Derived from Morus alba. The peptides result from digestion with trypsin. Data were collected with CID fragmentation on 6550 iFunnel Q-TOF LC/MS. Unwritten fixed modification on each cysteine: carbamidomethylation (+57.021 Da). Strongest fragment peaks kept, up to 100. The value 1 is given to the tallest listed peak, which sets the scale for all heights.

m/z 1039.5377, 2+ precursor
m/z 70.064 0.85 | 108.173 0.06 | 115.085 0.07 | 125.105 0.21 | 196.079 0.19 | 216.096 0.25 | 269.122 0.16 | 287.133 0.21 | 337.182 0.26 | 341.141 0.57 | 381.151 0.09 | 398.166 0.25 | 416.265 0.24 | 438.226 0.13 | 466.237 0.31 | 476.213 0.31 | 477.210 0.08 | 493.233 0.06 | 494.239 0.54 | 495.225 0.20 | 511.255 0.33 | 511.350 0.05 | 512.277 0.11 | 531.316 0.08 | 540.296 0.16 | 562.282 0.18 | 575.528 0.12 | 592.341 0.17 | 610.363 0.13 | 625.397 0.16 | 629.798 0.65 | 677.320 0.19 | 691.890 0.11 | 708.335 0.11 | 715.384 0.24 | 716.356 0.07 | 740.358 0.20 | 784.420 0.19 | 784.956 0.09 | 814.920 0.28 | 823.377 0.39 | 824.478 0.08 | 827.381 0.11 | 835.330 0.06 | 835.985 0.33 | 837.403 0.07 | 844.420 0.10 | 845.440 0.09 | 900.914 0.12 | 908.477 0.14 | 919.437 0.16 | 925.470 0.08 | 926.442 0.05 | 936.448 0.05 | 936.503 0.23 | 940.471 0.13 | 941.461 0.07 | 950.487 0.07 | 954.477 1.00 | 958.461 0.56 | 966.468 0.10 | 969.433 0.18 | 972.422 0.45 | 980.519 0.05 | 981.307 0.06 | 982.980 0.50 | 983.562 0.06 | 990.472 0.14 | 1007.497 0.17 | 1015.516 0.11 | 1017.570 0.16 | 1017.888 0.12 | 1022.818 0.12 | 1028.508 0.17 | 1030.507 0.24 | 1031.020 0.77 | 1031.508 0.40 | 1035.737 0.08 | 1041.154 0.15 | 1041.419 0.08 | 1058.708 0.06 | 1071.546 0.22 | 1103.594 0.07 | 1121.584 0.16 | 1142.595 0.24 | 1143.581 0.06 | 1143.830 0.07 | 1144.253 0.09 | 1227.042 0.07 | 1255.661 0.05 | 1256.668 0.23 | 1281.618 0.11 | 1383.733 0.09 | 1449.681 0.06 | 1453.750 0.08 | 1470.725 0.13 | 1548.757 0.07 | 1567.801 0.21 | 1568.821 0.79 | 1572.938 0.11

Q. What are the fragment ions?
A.
416.265 → y4
715.384 → y7 +NAN
844.420 → y8 +E
958.461 → y9 +N
1071.546 → y10 +I
1142.595 → y11 +A
1255.661 → y12 +L
1383.733 → y13 +Q
1567.801 → y15 +PS
784.420 → y15^2
954.477 → y18^2 +PNE
982.980 → y19^2 +G
511.255 → b5
823.377 → b8 +PSQ
1007.497 → b10 +LA
1548.757 → b15
827.381 → y8-17
940.471 → y9-18
941.461 → y9-17
1453.750 → y14-17
493.233 → b5-18
677.320 → b7-18
919.437 → b9-17
990.472 → b10-17
1103.594 → b11-17
1030.507 → precursor-18^2
1031.020 → precursor-17^2
269.122 → int. GPN
341.141 → int. PNE
398.166 → int. GPNE
70.064 → Imm-P

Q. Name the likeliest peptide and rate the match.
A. IGPNEPSQLAINENANGLAR (prob. 99%)